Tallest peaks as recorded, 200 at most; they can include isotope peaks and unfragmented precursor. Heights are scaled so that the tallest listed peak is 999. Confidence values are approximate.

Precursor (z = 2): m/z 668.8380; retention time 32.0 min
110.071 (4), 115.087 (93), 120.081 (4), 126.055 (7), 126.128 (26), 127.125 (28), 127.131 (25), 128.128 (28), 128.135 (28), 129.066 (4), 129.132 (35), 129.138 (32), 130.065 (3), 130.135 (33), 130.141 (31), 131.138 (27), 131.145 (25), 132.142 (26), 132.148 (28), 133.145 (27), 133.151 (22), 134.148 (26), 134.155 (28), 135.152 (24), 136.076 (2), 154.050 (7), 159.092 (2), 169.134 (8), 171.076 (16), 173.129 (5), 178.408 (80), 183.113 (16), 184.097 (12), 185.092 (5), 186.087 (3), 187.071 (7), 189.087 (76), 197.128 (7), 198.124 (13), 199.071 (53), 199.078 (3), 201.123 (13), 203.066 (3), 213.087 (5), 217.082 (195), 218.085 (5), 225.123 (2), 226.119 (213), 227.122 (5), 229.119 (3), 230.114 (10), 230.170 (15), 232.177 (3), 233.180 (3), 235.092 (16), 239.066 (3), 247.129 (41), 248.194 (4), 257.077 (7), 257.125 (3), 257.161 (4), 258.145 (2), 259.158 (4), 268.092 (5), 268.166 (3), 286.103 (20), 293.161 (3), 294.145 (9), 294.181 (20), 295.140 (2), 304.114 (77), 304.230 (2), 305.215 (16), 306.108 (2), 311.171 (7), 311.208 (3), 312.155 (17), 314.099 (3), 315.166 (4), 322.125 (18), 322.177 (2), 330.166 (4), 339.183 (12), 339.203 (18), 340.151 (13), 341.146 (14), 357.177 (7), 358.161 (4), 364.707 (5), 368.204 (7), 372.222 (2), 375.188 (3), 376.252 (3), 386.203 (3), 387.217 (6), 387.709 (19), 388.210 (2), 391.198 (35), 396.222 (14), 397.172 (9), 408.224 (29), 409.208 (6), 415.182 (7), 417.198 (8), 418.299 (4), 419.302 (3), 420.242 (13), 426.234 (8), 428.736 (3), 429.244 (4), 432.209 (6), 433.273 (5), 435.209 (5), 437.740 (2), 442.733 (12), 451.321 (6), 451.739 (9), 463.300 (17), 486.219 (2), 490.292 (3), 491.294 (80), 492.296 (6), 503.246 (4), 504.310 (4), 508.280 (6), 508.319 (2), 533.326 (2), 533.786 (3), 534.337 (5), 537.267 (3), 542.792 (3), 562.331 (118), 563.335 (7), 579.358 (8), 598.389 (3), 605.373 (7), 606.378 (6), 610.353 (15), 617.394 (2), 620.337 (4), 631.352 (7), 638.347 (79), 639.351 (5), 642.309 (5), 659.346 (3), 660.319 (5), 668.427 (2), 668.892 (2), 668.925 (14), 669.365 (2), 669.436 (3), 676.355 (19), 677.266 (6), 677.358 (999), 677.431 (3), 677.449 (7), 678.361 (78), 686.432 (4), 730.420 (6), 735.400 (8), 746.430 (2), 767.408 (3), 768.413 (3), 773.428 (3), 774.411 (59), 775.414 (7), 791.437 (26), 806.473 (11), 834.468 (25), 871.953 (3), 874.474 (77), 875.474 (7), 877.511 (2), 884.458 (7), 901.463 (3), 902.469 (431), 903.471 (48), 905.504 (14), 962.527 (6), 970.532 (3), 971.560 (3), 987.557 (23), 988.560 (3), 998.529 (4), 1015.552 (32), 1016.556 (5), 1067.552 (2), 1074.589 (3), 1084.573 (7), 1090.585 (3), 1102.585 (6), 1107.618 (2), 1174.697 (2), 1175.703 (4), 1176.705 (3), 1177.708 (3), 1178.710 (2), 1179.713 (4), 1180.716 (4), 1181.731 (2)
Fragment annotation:
126.128: tag reporter
127.125: tag reporter
127.131: tag reporter
128.128: tag reporter
128.135: tag reporter
129.132: tag reporter
129.138: tag reporter
130.135: tag reporter
130.141: tag reporter
131.138: tag reporter
131.145: tag reporter
132.142: tag reporter
132.148: tag reporter
133.145: tag reporter
133.151: tag reporter
134.148: tag reporter
134.155: tag reporter
135.152: tag reporter
159.092: imm W
173.129: internal IS-CO
183.113: internal IS-H2O
185.092: internal DP-CO
187.071: internal AD
198.124: internal PQ-CO
201.123: internal IS
213.087: internal DP
217.082: y2-H2O+
218.085: y2-H2O+ M+1
226.119: internal PQ
227.122: internal PQ M+1
235.092: y2+
304.114: y3-H2O+
305.215: cleaved tag
312.155: internal ISE-H2O
322.125: y3+
330.166: internal ISE
339.203: internal PQI
341.146: internal DPQ
417.198: y4-H2O+
426.234: internal PQIS
435.209: y4+
463.300: a1+
491.294: b1+
492.296: b1+ M+1
534.337: a2+
562.331: b2+
563.335: b2+ M+1
642.309: y6-H2O+
659.346: b3-H2O+
660.319: y6+
677.358: b3+
678.361: b3+ M+1
774.411: b4+
775.414: b4+ M+1
874.474: a5+
875.474: a5+ M+1
884.458: b5-H2O+
902.469: b5+
903.471: b5+ M+1
987.557: a6+
988.560: a6+ M+1
998.529: b6-NH3+
1015.552: b6+
1016.556: b6+ M+1
1074.589: a7+
1084.573: b7-H2O+
1102.585: b7+
Candidate: [TMTpro]-WADPQISES [0.99]
Chemical formula: C53[13C]7H90N12[15N]2O20
Mass error: -1.3 ppm
Share of listed intensity explained: 73%
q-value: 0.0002
Precursor neutral mass: 1335.661 Da
Specificity: one end was not made by the enzyme
Residues the ladder does not order: E8-S9

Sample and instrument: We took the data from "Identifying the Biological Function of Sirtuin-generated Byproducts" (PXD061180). The sample comes from Homo sapiens. Recorded for this sample: strain: HCT116; material: cell lysate; extract: soluble fraction after 48-58 °C heat gradient; multiplexed treatments: water control, O-acetyl-ADP-ribose, ADP-ribose, nicotinamide, NAD, AMP (1 mM each). Cleaved with trypsin. The measurements used Orbitrap Fusion Lumos as the mass spectrometer and HCD for fragmentation.